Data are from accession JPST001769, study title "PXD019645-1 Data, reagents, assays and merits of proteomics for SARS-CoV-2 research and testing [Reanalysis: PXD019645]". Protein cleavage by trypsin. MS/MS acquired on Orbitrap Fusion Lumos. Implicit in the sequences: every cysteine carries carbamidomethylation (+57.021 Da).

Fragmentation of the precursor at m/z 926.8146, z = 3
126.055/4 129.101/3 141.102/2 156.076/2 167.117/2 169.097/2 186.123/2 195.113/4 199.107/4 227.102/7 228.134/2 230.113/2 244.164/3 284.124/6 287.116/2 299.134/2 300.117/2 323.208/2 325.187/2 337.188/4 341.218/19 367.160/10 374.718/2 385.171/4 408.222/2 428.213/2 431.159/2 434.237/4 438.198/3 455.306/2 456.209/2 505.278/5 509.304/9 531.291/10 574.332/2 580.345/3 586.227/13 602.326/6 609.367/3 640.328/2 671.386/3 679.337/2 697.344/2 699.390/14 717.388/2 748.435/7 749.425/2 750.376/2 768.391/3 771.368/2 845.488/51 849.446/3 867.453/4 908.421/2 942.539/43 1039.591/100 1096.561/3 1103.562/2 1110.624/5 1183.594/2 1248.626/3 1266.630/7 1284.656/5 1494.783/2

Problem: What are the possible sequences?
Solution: EEGKGPVAVTGASTPEGTAPPPPAAPAPPK
How sure: 99%

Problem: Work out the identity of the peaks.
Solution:
244.16	y2
341.22	y3
509.30	y5
580.35	y6
748.44	y8
374.72	y8++
845.49	y9
942.54	y10
1039.59	y11
1110.62	y12
1494.78	y16
697.34	b7
768.39	b8
867.45	b9
434.24	b9++
1096.56	b12
1183.59	b13
1284.66	b14
129.10	y1-H2O
323.21	y3-H2O
679.34	b7-H2O
750.38	b8-H2O
849.45	b9-H2O
1266.63	b14-H2O
141.10	AP-CO internal
167.12	PP-CO internal
169.10	AP internal
186.12	GK internal
195.11	PP internal
199.11	TP internal
227.10	PE internal
230.11	TGA internal
284.12	PEG internal
325.19	GPVA internal
337.19	PPAA internal
385.17	TPEG internal
408.22	PAAPA internal
456.21	PEGTA internal
505.28	PPAAPA internal
531.29	PPPPAA internal

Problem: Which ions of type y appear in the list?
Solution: y2, y3, y5, y6, y8, y9, y10, y11, y12 and y16.